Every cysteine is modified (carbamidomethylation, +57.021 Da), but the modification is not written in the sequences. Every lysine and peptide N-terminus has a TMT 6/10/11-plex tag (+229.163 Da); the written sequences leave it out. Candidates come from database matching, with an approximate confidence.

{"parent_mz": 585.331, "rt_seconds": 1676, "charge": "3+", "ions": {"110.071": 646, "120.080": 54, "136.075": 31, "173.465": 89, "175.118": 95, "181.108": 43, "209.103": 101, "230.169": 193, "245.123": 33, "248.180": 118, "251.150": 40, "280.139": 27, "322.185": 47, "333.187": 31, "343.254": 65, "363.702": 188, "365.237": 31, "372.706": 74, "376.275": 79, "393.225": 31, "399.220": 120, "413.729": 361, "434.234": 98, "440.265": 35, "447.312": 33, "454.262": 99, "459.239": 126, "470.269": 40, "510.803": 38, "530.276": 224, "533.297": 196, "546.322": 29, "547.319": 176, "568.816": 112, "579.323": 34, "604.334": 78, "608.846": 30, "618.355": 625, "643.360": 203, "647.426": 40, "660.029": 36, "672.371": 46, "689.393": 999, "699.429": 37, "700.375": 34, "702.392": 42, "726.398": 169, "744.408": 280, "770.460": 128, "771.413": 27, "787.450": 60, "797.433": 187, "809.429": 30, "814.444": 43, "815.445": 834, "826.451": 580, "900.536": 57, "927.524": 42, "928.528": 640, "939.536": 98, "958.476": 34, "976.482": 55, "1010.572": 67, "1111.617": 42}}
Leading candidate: NDALTAIHAALTASR (99%)
Modifications: only the fixed ones | Monoisotopic mass: 1752.9685 Da | Bond coverage: 12 of 14 | From protein: glutamate-5-semialdehyde dehydrogenase (CTHT_0051500, G0SDE5) | Measured neutral mass: 1752.971 Da
Peak annotations: 110.071 imm(H), 175.118 y1, 181.108 internal-HA-CO, 209.103 internal-HA, 230.169 cleaved tag, 245.123 y2-NH3, 251.150 internal-IH, 280.139 internal-HAA, 322.185 internal-AIH, 333.187 y3, 393.225 internal-AIHA, 413.729 y8^2, 434.234 y4, 459.239 b2, 470.269 y9^2, 530.276 b3, 533.297 b8^2, 547.319 y5, 568.816 b9^2, 579.323 p-H2O^3, 604.334 b10^2, 618.355 y6, 643.360 b4, 672.371 y7-NH3, 689.393 y7, 702.392 b12-H2O^2, 726.398 b5-H2O, 744.408 b5, 787.450 a6, 797.433 b6-H2O, 809.429 y8-NH3, 815.445 b6, 826.451 y8, 900.536 a7, 928.528 b7, 939.536 y9, 1010.572 y10, 1111.617 y11

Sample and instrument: The sample material stems from Thermochaetoides thermophila. Digested with trypsin. Spectra were recorded on Q Exactive Plus using HCD fragmentation.